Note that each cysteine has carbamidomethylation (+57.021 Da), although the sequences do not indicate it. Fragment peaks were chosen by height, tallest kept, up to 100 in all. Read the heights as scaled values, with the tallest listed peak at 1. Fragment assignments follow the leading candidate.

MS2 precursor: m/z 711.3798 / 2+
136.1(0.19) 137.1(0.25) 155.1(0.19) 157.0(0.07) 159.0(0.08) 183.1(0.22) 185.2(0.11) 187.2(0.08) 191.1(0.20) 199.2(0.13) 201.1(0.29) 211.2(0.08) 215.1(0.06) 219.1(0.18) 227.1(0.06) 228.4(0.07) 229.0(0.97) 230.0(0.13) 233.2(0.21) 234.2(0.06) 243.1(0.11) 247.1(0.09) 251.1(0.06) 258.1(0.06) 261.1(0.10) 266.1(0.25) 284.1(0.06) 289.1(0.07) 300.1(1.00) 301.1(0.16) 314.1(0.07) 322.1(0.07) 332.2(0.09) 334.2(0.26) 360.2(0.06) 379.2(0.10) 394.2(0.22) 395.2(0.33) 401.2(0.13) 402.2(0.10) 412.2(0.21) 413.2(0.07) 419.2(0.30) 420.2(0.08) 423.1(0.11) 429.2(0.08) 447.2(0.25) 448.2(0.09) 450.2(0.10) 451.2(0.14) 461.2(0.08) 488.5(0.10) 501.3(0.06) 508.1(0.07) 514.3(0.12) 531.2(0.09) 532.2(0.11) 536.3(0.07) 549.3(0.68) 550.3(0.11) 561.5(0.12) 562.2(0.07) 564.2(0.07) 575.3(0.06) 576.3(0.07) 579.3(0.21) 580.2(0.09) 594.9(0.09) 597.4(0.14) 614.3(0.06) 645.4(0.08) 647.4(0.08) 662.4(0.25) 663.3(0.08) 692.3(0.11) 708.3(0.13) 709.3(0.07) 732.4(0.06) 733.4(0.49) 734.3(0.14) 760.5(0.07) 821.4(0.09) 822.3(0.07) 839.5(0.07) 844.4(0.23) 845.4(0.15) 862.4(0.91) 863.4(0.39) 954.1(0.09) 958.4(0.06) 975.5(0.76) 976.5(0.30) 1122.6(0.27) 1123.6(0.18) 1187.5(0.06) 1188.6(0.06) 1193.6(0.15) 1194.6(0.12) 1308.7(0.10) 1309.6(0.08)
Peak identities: {"y1-H2O": 137.1, "y1": 155.1, "a2": 201.1, "b2-H2O": 211.2, "b2": 229.0, "y2": 284.1, "b3": 300.1, "y3-H2O": 394.2, "y3-NH3": 395.2, "y3": 412.2, "y3 iso1": 413.2, "a4": 419.2, "b4-H2O": 429.2, "b4": 447.2, "b4 iso1": 448.2, "y8++": 488.5, "y4-NH3 or a5": 532.2, "y4": 549.3, "y4 iso1": 550.3, "y10++": 597.4, "y5-NH3": 645.4, "y5": 662.4, "y5 iso1": 663.3, "a7": 732.4, "y6": 733.4, "y6 iso1": 734.3, "b7": 760.5, "y7-H2O": 844.4, "y7": 862.4, "y7 iso1": 863.4, "y8-NH3": 958.4, "y8": 975.5, "y8 iso1": 976.5, "y9": 1122.6, "y9 iso1": 1123.6, "y10": 1193.6, "y10 iso1": 1194.6, "y11": 1308.7, "y11 iso1": 1309.6}
Peptide matches:
* LDAFIEALHQEK[Label:13C(6)15N(2)]	99%
Elemental formula: C58[13C]6H100N14[15N]2O20 | Monoisotopic mass: 1420.7442 Da | Error: +0.6 ppm | Share of listed intensity explained: 62% | Bonds covered: 11 of 11 | Protein match: Dynamin-like GTPase OPA1, mitochondrial (OPA1, O60313) | Protein's organism: Homo sapiens | Precursor neutral mass: 1420.745 Da | Residues whose order the peaks leave open: none

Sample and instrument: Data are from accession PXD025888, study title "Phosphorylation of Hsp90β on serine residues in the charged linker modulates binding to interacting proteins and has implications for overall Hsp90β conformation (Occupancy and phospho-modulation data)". The material is from Homo sapiens. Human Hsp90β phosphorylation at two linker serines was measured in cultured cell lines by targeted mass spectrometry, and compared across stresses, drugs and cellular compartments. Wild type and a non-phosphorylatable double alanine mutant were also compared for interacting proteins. The measurements were made on Orbitrap Fusion. MS2 resolution: low (0.5 m/z tolerance).